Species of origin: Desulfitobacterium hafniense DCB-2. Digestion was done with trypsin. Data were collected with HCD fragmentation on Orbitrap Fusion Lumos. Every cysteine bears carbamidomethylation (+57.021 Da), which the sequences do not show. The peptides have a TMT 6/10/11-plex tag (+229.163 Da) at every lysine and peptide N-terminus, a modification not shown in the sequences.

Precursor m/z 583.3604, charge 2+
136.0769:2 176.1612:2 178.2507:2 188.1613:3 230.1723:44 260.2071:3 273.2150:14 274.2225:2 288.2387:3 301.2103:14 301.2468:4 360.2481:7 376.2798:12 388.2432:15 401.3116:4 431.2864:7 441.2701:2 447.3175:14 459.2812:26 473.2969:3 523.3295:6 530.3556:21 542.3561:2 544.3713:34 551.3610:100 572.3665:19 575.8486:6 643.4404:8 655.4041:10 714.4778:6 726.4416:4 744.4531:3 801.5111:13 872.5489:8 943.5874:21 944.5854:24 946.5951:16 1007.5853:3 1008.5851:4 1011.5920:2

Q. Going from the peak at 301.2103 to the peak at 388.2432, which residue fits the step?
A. The match is serine (S): gap 87.0329, residue mass 87.0320.

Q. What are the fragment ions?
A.
| m/z | ion |
|---|---|
| 376.2798 | y1 |
| 447.3175 | y2 |
| 301.2103 | b1 |
| 388.2432 | b2 |
| 459.2812 | b3 |
| 572.3665 | b4 |
| 530.3556 | y3-CH4SO |
| 643.4404 | y4-CH4SO |
| 714.4778 | y5-CH4SO |
| 801.5111 | y6-CH4SO |
| 441.2701 | b3-H2O |
| 655.4041 | b5-CH4SO |
| 726.4416 | b6-CH4SO |
| 273.2150 | a1 |
| 360.2481 | a2 |
| 431.2864 | a3 |
| 544.3713 | a4 |
| 551.3610 | precursor-CH4SO²⁺ |
| 230.1723 | cleaved tag |

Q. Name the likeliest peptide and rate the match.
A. ASAIM[Oxidation]AK
Posterior probability: 0.99

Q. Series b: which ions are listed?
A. b1, b2, b3 and b4.